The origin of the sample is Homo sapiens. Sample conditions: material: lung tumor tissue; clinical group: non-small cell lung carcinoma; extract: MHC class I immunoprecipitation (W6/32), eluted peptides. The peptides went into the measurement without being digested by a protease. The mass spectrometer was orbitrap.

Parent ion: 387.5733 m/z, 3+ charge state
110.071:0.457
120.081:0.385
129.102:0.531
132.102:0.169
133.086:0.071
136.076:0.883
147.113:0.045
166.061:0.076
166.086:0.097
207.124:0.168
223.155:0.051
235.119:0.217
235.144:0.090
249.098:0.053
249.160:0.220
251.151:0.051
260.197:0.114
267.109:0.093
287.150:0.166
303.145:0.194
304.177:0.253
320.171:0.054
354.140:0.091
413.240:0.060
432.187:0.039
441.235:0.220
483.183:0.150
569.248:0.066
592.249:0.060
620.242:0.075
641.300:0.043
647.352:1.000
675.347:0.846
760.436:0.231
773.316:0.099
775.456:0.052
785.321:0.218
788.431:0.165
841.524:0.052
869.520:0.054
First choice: FRHPHIIKL (confident, 99%)
Chemical formula: C56H89N17O10
Calculated mass: 1159.6978 Da
Precursor mass error: +0.2 ppm
Order taken from the database: F1-R2, P4-H5
Assigned peaks:
* 110.071 = immonium H
* 120.081 = immonium F
* 132.102 = y1
* 260.197 = y2
* 287.150 = b2-NH3
* 304.177 = b2
* 413.240 = a3
* 441.235 = b3
* 647.352 = a5
* 675.347 = b5
* 760.436 = a6
* 788.431 = b6